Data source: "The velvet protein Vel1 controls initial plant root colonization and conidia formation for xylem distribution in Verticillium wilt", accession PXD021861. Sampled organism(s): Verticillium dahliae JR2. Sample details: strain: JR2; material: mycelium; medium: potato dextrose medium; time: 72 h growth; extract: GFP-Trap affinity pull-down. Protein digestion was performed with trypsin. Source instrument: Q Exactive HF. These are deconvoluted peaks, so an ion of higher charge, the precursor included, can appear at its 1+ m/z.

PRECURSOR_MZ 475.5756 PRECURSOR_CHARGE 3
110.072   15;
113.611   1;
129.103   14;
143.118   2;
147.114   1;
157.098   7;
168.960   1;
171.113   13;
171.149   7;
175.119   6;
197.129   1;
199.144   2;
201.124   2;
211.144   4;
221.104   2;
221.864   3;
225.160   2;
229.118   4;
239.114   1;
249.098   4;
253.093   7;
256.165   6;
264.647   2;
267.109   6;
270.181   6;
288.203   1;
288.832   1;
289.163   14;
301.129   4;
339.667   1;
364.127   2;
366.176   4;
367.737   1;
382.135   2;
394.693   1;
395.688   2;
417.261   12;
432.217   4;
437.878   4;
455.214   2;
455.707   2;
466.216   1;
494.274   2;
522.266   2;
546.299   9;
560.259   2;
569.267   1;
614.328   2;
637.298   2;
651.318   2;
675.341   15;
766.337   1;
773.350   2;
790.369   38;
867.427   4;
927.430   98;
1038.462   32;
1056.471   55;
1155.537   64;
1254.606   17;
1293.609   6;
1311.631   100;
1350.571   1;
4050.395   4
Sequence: IGVVEHDEEKGGR, probability 99%
Mods: none | Monoisotopic mass: 1423.7056 Da | Precursor error: -0.4 ppm | Matched intensity: 92% | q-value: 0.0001 | Protein: 40S ribosomal protein S19 (BJF96_g7062, A0A2J8BY13) | Neutral mass: 1423.705 Da | Order taken from the database: none
Assigned peaks: 1311.631 = y12, 927.430 = y8, 1155.537 = y10, 1056.471 = y9, 790.369 = y7, 1038.462 = y9-H2O, 1254.606 = y11, 675.341 = y6, 110.072 = immonium H, 289.163 = y3, 129.103 = int GV-CO, 171.113 = b2, 417.261 = y4, 546.299 = y5, 157.098 = int GV, 253.093 = int HD, 171.149 = int VV-CO, 270.181 = b3, 267.109 = int EH, 1293.609 = y12-H2O, 175.119 = y1, 256.165 = int GVV, 229.118 = int VE, 249.098 = int EH-H2O, 366.176 = int VEH, 437.878 = y12+++, 264.647 = y5-H2O++, 143.118 = a2, 395.688 = y7++, 201.124 = int VE-CO, 455.214 = y8-H2O++, 455.707 = y8-NH3++, 773.350 = y7-NH3, 199.144 = int VV, 382.135 = int EHD, 364.127 = int EHD-H2O, 239.114 = int EH-CO, 569.267 = y10-H2O++